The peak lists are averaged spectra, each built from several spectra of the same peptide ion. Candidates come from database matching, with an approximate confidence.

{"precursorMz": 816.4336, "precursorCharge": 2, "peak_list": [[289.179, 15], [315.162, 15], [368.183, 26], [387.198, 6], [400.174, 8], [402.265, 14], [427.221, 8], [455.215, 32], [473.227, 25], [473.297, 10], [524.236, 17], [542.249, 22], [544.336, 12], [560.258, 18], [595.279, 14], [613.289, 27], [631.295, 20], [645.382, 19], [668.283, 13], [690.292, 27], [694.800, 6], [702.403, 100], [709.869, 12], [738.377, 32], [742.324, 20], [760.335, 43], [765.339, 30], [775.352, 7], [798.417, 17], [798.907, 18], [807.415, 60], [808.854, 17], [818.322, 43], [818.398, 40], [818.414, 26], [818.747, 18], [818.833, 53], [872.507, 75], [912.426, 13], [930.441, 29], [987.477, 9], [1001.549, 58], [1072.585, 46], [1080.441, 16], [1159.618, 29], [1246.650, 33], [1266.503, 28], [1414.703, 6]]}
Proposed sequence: GVGTASSAQ(deam)GLGTAALAAK (confidence 99%)
Modifications: deamidation on Q9 | Monoisotopic mass: 1630.8526 Da | Intensity explained: 66% | Cleavages seen: 15 of 18 | Order not shown by the fragments: G1-V2, G10-L11, A18-K19
Labelled peaks: y3+ +AAK (289.179) | y4+ +L (402.265) | y5+ +A (473.297) | y6+ +A (544.336) | y7+ +T (645.382) | y8+ +G (702.403) | y10+ +GL (872.507) | y11+ +Q(deam) (1001.549) | y12+ +A (1072.585) | y13+ +S (1159.618) | y14+ +S (1246.650) | y16++ +TA (709.869) | y17++ +G (738.377) | b4+ (315.162) | b6+ +AS (473.227) | b7+ +S (560.258) | b8+ +A (631.295) | b9+ +Q(deam) (760.335) | b11+ +GL (930.441) | b17+ (1414.703) | b5-H2O+ (368.183) | b6-H2O+ (455.215) | b7-H2O+ (542.249) | b8-H2O+ (613.289) | b9-H2O+ (742.324) | b11-H2O+ (912.426) | parent-H2O++ (807.415)

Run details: This sample is of Zea mays origin. Dissociation method: CID.